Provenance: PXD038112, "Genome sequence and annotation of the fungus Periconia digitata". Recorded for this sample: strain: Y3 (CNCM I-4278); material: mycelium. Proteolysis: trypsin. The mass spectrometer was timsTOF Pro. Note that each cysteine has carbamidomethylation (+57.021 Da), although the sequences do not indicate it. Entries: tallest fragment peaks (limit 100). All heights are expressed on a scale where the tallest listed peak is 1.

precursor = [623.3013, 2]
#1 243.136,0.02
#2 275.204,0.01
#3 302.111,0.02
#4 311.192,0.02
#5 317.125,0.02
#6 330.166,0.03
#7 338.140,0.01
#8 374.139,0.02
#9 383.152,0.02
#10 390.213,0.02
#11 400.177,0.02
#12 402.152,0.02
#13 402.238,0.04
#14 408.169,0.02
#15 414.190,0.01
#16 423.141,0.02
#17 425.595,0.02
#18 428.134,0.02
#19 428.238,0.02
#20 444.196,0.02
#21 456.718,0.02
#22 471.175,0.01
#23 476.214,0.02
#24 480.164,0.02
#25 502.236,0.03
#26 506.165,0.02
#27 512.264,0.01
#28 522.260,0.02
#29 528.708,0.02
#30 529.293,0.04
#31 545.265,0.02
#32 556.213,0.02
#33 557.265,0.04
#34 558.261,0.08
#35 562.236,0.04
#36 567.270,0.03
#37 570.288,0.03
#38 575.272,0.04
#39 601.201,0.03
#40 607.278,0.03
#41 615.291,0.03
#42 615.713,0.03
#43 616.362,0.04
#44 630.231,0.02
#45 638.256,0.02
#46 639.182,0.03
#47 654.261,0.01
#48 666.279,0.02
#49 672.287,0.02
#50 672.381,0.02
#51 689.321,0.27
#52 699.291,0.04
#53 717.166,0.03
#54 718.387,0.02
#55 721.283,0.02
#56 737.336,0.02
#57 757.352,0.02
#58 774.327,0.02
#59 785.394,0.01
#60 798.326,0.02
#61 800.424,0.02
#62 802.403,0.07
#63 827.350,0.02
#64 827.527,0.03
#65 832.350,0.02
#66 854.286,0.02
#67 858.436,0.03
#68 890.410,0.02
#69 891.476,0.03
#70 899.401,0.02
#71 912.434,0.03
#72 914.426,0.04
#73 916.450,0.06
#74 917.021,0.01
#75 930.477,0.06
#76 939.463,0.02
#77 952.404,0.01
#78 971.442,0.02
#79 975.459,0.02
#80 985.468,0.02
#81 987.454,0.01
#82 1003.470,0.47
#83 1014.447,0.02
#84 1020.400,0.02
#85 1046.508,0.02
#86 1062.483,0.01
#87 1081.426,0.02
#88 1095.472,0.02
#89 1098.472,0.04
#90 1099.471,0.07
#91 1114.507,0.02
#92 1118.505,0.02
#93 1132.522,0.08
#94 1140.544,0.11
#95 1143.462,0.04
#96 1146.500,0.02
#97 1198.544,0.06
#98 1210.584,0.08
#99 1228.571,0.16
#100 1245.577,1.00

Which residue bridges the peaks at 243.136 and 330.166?
The spacing of 87.030 matches serine (S), whose residue mass is 87.032.

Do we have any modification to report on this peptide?
No modification to report.

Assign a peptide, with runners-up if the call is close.
IESNINEGNQK (confidence 0.99)

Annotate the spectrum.
b2 at 243.14 | b3 at 330.17 | y9(2+) at 502.24 | y5-18 at 557.27 | y5 at 575.27 | y6-17 at 672.29 | y6 at 689.32 | y7 at 802.40 | y8 at 916.45 | b9 at 971.44 | y9-18 at 985.47 | y9 at 1003.47 | y10-18 at 1114.51 | y10 at 1132.52

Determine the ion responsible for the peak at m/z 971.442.
The annotation at m/z 971.442 is b9, which stands for the first 9 residues (IESNINEGN), charge 1+.

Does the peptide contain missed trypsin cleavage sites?
Count: 0.